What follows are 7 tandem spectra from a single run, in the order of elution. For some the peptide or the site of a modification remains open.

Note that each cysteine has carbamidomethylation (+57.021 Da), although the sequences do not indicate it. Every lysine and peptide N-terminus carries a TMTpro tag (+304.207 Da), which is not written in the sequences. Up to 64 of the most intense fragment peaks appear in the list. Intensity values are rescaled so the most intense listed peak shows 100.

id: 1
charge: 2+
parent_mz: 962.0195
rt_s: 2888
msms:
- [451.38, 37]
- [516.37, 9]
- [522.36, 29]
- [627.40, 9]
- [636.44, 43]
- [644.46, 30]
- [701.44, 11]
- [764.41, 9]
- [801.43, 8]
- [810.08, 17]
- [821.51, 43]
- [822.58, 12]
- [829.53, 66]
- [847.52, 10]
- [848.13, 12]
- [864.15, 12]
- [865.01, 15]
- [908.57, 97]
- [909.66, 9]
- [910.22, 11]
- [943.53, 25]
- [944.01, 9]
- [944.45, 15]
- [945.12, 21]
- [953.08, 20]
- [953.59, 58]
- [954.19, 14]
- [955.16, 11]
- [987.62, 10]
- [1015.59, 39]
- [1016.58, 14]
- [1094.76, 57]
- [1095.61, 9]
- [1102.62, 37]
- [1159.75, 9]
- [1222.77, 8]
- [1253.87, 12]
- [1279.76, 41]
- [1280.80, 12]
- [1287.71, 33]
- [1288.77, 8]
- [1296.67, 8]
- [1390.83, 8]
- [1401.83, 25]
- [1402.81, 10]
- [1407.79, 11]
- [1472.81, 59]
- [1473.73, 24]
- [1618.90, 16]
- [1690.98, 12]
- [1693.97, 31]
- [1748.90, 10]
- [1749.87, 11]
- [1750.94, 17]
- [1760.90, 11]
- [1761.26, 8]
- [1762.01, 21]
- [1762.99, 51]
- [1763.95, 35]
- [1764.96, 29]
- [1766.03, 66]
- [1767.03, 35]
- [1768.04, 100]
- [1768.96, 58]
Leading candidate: PNQGQWSGQNAK (0.99)
Calculated monoisotopic mass: 1922.0256 Da
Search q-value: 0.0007
Measured neutral mass: 1922.024 Da
Order taken from the database: P1-N2
Annotated peaks: 451.38 y1 | 522.36 y2 | 636.44 y3 | 764.41 y4 | 821.51 y5 | 908.57 y6 | 1094.76 y7 | 1222.77 y8 | 1279.76 y9 | 1407.79 y10 | 516.37 b2 | 644.46 b3 | 701.44 b4 | 829.53 b5 | 1015.59 b6 | 1102.62 b7 | 1159.75 b8 | 1287.71 b9 | 1401.83 b10 | 1472.81 b11 | 1390.83 y10-NH3 | 627.40 b3-NH3 | 801.43 a5 | 987.62 a6 | 953.08 precursor-H2O++ | 822.58 y5 iso1 | 909.66 y6 iso1 | 1016.58 b6 iso1 | 1095.61 y7 iso1 | 1280.80 y9 iso1 | 1288.77 b9 iso1 | 1402.81 b10 iso1 | 1473.73 b11 iso1

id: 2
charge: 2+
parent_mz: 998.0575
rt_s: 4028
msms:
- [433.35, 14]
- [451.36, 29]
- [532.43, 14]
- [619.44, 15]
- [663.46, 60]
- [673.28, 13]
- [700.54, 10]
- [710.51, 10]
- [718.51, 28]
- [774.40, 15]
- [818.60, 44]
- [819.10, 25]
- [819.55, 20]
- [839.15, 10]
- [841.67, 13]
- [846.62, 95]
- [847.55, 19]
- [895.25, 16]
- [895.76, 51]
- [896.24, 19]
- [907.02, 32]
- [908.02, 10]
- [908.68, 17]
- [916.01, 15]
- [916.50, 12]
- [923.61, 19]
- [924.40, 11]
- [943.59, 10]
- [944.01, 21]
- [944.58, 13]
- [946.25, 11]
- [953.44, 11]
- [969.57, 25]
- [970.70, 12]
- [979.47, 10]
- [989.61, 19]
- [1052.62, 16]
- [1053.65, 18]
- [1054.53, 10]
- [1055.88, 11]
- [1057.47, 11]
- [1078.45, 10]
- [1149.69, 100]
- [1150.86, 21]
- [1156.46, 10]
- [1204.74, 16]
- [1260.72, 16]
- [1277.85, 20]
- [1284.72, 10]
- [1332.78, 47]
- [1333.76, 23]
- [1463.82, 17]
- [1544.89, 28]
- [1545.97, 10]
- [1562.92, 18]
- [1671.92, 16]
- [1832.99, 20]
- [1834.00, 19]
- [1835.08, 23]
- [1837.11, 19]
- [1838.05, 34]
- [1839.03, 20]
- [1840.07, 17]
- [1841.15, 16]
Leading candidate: QVSVQPNFQPDK (0.99)
Calculated monoisotopic mass: 1994.1082 Da
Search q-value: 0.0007
Measured neutral mass: 1994.100 Da
Order taken from the database: N7-F8, P10-D11
Annotated peaks: 451.36 y1 | 663.46 y3 | 1052.62 y6 | 1149.69 y7 | 1277.85 y8 | 1463.82 y10 | 1562.92 y11 | 433.35 b1 | 532.43 b2 | 619.44 b3 | 718.51 b4 | 846.62 b5 | 943.59 b6 | 1204.74 b8 | 1332.78 b9 | 1544.89 b11 | 774.40 y4-NH3 | 1260.72 y8-NH3 | 700.54 b4-H2O | 818.60 a5 | 847.55 b5 iso1 | 1150.86 y7 iso1 | 1333.76 b9 iso1 | 1545.97 b11 iso1

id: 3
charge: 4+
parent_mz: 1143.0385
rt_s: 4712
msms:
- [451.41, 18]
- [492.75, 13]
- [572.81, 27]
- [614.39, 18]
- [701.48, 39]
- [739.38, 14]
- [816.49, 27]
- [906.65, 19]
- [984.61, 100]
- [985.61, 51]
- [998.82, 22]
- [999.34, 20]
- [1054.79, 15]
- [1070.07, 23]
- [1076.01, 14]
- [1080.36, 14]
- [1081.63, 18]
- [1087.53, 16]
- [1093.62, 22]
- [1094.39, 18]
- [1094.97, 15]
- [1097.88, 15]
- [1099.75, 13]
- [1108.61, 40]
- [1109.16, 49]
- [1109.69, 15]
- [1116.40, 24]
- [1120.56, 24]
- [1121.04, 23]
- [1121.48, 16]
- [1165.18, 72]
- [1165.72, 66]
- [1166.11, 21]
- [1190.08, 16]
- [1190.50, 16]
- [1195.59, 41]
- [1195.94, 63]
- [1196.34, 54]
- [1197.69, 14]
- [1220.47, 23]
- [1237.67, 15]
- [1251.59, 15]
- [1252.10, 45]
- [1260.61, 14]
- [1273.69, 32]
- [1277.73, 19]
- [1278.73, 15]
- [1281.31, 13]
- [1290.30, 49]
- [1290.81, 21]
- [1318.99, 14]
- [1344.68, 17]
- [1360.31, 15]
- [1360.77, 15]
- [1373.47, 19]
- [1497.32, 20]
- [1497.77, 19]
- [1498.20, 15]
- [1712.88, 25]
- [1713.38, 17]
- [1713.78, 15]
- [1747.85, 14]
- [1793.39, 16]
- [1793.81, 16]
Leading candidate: KGFLCRPTQDECDLPEYCDGSSAECPADSYK isolated at M+1 (0.75); KGFLCRPTQ[Deamidated]DECDLPEYCDGSSAECPADSYK (0.10)
Measured neutral mass: 4568.125 Da (M+1 peak)
Annotated peaks for the first candidate: 451.41 y1 | 614.39 y2 | 701.48 y3 | 816.49 y4 | 984.61 y6 | 572.81 y7++ | 1273.69 y8 | 1344.68 y9 | 1120.56 y17++ | 1054.79 b4 | 906.65 b10++ | 1108.61 b13++ | 1165.18 b14++ | 1497.32 b19++ | 1712.88 b24++ | 1195.94 b25+++ | 1290.30 b28+++ | 1373.47 b30+++ | 1197.69 b5-NH3 | 985.61 y6 iso1

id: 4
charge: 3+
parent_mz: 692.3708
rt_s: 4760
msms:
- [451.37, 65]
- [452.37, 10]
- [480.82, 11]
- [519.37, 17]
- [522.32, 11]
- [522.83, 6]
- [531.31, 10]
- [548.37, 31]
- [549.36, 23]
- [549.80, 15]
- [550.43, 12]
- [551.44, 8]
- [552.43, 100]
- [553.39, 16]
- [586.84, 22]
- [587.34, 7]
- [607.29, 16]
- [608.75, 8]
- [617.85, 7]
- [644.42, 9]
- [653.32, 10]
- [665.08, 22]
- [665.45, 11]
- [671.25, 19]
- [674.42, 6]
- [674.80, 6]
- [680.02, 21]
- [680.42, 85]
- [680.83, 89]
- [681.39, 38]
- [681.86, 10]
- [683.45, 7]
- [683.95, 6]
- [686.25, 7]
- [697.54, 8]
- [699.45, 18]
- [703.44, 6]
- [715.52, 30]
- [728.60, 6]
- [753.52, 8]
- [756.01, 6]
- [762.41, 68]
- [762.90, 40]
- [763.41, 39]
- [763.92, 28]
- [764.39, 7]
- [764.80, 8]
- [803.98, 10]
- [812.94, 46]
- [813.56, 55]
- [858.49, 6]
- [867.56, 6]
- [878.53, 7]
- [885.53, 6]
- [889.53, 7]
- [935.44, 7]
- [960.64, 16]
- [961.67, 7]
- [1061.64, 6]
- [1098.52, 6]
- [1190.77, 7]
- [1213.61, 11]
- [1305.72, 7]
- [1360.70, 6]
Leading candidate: TLPSWATEDAM[Oxidation]TK (0.99)
Calculated monoisotopic mass: 2074.0902 Da
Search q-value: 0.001
Measured neutral mass: 2074.091 Da
Order taken from the database: T1-L2, P3-S4
Annotated peaks: 451.37 y1 | 552.43 y2 | 699.45 y3 | 885.53 y5 | 519.37 b2 | 703.44 b4 | 889.53 b5 | 960.64 b6 | 480.82 b6++ | 1061.64 b7 | 531.31 b7++ | 1190.77 b8 | 1305.72 b9 | 653.32 b9++ | 762.41 b11++ | 812.94 b12++ | 867.56 y5-H2O | 522.32 b7-H2O++ | 586.84 b8-H2O++ | 644.42 b9-H2O++ | 680.02 b10-H2O++ | 803.98 b12-H2O++ | 452.37 y1 iso1 | 553.39 y2 iso1 | 961.67 b6 iso1

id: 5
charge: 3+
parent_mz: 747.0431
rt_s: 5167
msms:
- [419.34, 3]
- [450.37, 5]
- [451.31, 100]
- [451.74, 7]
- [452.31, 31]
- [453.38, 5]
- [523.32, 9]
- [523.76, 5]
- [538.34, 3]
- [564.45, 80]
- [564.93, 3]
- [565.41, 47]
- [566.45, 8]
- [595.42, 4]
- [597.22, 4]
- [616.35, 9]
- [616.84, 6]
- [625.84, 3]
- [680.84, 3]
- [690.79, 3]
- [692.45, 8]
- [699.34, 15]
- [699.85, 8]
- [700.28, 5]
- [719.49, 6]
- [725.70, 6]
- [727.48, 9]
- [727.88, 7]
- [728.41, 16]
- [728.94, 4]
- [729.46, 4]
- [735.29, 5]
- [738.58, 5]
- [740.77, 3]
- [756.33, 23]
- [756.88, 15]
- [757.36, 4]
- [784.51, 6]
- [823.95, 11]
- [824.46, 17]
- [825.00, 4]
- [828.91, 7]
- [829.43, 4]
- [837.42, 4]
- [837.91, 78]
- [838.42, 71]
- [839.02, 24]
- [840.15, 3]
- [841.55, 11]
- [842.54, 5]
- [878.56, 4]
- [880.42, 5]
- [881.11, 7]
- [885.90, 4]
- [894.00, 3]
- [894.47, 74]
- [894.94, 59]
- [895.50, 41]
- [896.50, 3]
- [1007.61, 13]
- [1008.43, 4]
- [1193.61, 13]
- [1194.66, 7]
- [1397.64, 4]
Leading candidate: NSWGEEWGM[Oxidation]GGYIK isolated at M+1 (0.99)
Calculated monoisotopic mass: 2237.1072 Da
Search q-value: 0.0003
Measured neutral mass: 2238.107 Da (M+1 peak)
Order taken from the database: S2-W3, G4-E5
Annotated peaks: 451.31 y1 | 564.45 y2 | 727.48 y3 | 784.51 y4 | 841.55 y5 | 523.32 y7++ | 616.35 y8++ | 680.84 y9++ | 419.34 b1 | 692.45 b3 | 878.56 b5 | 1007.61 b6 | 1193.61 b7 | 625.84 b8++ | 1397.64 b9 | 699.34 b9++ | 727.88 b10++ | 756.33 b11++ | 837.91 b12++ | 894.47 b13++ | 824.46 y5-NH3 | 828.91 b12-H2O++ | 842.54 y5 iso1 | 1008.43 b6 iso1 | 1194.66 b7 iso1

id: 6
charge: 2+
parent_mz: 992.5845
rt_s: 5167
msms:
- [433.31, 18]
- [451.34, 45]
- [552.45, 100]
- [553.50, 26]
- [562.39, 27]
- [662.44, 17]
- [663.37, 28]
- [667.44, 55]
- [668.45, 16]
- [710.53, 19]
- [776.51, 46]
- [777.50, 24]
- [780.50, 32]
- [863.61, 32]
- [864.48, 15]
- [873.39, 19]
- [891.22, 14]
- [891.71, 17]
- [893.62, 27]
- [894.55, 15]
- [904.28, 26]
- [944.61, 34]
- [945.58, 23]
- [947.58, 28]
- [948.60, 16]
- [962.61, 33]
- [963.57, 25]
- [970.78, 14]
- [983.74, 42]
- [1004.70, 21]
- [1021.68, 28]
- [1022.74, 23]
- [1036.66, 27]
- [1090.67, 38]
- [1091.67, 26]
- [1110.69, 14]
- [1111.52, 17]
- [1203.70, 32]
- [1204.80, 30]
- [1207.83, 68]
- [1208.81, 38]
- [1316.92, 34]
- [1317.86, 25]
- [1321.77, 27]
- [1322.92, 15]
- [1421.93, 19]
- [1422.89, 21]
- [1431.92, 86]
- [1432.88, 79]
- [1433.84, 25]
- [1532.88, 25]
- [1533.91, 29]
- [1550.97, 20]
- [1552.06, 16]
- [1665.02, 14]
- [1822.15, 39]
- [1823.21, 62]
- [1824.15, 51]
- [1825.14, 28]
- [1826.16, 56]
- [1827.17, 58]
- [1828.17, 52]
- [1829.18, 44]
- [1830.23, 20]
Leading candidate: QETISVQLLDTK isolated at M+1 (0.99)
Calculated monoisotopic mass: 1982.1545 Da
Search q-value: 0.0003
Measured neutral mass: 1983.154 Da (M+1 peak)
Order taken from the database: none
Annotated peaks: 451.34 y1 | 552.45 y2 | 667.44 y3 | 780.50 y4 | 893.62 y5 | 1021.68 y6 | 1207.83 y8 | 1421.93 y10 | 1550.97 y11 | 433.31 b1 | 562.39 b2 | 663.37 b3 | 776.51 b4 | 863.61 b5 | 962.61 b6 | 1090.67 b7 | 1203.70 b8 | 1316.92 b9 | 1431.92 b10 | 1532.88 b11 | 1004.70 y6-NH3 | 1533.91 y11-NH3 | 944.61 b6-H2O | 553.50 y2 iso1 | 668.45 y3 iso1 | 777.50 b4 iso1 | 864.48 b5 iso1 | 894.55 y5 iso1 | 963.57 b6 iso1 | 1022.74 y6 iso1 | 1091.67 b7 iso1 | 1204.80 b8 iso1 | 1208.81 y8 iso1 | 1317.86 b9 iso1 | 1422.89 y10 iso1 | 1432.88 b10 iso1 | 1552.06 y11 iso1

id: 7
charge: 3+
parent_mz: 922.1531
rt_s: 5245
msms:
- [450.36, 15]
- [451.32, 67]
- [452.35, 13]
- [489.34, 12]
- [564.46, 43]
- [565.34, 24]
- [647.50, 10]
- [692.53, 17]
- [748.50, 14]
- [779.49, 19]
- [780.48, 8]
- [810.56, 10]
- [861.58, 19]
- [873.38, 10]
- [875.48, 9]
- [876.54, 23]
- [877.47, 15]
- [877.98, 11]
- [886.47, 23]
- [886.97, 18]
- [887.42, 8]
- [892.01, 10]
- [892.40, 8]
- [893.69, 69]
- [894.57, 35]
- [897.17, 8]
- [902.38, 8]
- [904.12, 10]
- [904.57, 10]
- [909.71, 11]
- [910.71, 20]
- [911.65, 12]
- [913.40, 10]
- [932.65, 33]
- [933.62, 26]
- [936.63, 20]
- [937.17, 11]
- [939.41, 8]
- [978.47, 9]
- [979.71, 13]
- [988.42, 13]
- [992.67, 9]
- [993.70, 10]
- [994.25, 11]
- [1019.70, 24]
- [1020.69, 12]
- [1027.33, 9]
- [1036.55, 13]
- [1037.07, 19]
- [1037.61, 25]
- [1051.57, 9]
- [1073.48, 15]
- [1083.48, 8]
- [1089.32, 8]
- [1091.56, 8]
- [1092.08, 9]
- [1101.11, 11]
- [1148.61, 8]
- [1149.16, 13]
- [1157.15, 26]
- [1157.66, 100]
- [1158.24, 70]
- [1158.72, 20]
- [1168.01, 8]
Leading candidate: ALGTTLASCQDSDFVNSQIK isolated at M+1 (0.50); ALGTTLASCQ[Deamidated]DSDFVNSQIK (0.35)
The 1 Da shift has two readings: isotope or deamidation.
Measured neutral mass: 2763.437 Da (M+1 peak)
Annotated peaks for the first candidate: 451.32 y1 | 564.46 y2 | 692.53 y3 | 779.49 y4 | 893.69 y5 | 992.67 y6 | 489.34 b2 | 647.50 b4 | 748.50 b5 | 861.58 b6 | 932.65 b7 | 1019.70 b8 | 886.47 b14++ | 1036.55 b17++ | 1157.15 b19++ | 876.54 y5-NH3 | 452.35 y1 iso1 | 780.48 y4 iso1 | 877.47 y5-NH3 iso1 | 894.57 y5 iso1 | 1020.69 b8 iso1

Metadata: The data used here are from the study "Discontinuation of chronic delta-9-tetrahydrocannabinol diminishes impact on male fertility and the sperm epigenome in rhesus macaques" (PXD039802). Sample species: Macaca mulatta. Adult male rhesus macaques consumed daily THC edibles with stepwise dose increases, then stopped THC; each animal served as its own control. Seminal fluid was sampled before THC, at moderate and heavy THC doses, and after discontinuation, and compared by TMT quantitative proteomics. Sample details: run type: fraction series; material: seminal fluid; mixed conditions: pre-THC, moderate THC, heavy THC and post-discontinuation samples plus pooled reference. Proteins were proteolysed with trypsin. Run on Orbitrap Fusion. Fragments were measured at unit resolution, so match them within 0.5 m/z.